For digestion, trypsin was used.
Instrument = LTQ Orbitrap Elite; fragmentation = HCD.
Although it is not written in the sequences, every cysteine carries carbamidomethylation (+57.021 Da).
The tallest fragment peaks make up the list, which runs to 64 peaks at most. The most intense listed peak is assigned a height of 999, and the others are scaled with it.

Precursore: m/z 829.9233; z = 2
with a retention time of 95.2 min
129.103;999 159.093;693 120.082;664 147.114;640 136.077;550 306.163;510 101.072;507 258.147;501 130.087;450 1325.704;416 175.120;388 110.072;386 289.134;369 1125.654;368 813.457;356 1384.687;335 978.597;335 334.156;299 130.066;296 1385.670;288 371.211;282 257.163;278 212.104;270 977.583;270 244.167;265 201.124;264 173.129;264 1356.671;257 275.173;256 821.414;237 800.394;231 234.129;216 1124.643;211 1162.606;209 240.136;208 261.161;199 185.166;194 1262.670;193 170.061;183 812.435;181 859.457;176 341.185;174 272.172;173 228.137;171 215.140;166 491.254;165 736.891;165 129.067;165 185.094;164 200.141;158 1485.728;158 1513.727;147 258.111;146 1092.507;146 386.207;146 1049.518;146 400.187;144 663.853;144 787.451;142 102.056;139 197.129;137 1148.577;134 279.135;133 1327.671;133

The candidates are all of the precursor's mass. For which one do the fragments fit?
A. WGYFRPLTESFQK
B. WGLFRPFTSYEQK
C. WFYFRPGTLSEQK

Which one? C, WFYFRPGTLSEQK.

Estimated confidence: very strong
Assigned peaks: 101.072 -> imm(Q), 102.056 -> imm(E), 120.082 -> imm(F), 129.103 -> y1-18, 130.087 -> y1-17, 136.077 -> imm(Y), 147.114 -> y1, 159.093 -> imm(W), 257.163 -> y2-18, 258.147 -> y2-17, 275.173 -> y2, 306.163 -> a2, 334.156 -> b2, 386.207 -> y3-18, 491.254 -> y4, 736.891 -> y12(2+), 800.394 -> b5, 821.414 -> prec-17(2+), 859.457 -> y8, 1162.606 -> y10, 1325.704 -> y11, 1384.687 -> b11